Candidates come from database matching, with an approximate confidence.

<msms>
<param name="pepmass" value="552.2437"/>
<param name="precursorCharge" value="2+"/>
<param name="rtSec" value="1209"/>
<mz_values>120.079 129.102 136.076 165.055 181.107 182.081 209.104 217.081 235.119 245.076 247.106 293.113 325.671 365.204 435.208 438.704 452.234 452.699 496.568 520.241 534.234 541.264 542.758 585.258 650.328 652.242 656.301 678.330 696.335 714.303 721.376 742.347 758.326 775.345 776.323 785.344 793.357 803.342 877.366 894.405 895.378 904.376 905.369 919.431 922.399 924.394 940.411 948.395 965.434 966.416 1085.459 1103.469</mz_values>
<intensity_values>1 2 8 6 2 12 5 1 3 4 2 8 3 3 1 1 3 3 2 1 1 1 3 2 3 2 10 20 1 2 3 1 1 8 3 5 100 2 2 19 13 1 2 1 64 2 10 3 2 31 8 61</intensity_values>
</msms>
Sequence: HARSPEDEY 99%
Chemical formula: C46H66N14O18 | Calculated monoisotopic mass: 1102.4680 Da | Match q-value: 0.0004 | Neutral mass: 1102.473 Da
Peak labels: 136.076 = immonium Y, 181.107 = a2, 182.081 = y1, 209.104 = b2, 217.081 = internal ED-CO, 245.076 = internal ED, 293.113 = y2-H2O, 365.204 = b3, 435.208 = b4-NH3, 452.234 = b4, 452.699 = b8-H2O^2, 652.242 = y5, 678.330 = b6, 775.345 = b7-H2O, 776.323 = b7-NH3, 793.357 = b7, 877.366 = y7-H2O, 894.405 = a8, 895.378 = y7, 905.369 = b8-NH3, 922.399 = b8, 966.416 = y8, 1103.469 = parent

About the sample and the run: Source organism: Homo sapiens. Digestion: none; peptides measured without protease treatment. The mass spectrometer was Q Exactive.